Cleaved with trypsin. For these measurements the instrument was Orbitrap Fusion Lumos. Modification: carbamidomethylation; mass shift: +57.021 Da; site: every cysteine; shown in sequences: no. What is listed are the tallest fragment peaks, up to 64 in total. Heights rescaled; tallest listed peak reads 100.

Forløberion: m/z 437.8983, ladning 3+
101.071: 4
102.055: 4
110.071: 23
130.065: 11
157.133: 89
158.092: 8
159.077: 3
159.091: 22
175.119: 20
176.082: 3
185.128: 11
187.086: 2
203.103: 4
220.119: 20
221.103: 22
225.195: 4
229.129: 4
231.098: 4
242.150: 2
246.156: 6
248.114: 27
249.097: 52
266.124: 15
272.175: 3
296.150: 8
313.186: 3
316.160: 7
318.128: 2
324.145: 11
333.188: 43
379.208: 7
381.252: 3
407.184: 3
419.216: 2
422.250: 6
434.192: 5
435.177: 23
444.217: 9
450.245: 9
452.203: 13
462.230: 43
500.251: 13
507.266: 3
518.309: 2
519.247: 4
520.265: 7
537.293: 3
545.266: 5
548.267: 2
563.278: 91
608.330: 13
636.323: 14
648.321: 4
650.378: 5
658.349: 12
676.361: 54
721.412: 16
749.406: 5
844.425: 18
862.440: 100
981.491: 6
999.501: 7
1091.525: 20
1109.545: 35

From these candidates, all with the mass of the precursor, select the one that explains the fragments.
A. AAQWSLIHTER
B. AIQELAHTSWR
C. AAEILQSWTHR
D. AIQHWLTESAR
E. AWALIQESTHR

D fits best.

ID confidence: firm, 99%
Fragment annotation:
* 175.119 = y1+ +R
* 246.156 = y2+ +A
* 333.188 = y3+ +S
* 462.230 = y4+ +E
* 563.278 = y5+ +T
* 676.361 = y6+ +L
* 862.440 = y7+ +W
* 999.501 = y8+ +H
* 500.251 = y8++
* 185.128 = b2+ +AI
* 313.186 = b3+ +Q
* 450.245 = b4+ +H
* 636.323 = b5+ +W
* 749.406 = b6+ +L
* 158.092 = y1-NH3+
* 229.129 = y2-NH3+
* 316.160 = y3-NH3+
* 444.217 = y4-H2O+
* 545.266 = y5-H2O+
* 658.349 = y6-H2O+
* 844.425 = y7-H2O+
* 981.491 = y8-H2O+
* 1109.545 = y9-H2O+
* 157.133 = a2+
* 422.250 = a4+
* 608.330 = a5+
* 721.412 = a6+
* 159.077 = int(SA)
* 203.103 = int(TE-CO)
* 231.098 = int(TE)
* 242.150 = int(IQ)
* 266.124 = int(QH)
* 296.150 = int(HW-CO)
* 318.128 = int(TES)
* 324.145 = int(HW)
* 379.208 = int(IQH)
* 452.203 = int(QHW)
* 101.071 = imm(Q)
* 102.055 = imm(E)
* 110.071 = imm(H)
* 159.091 = imm(W)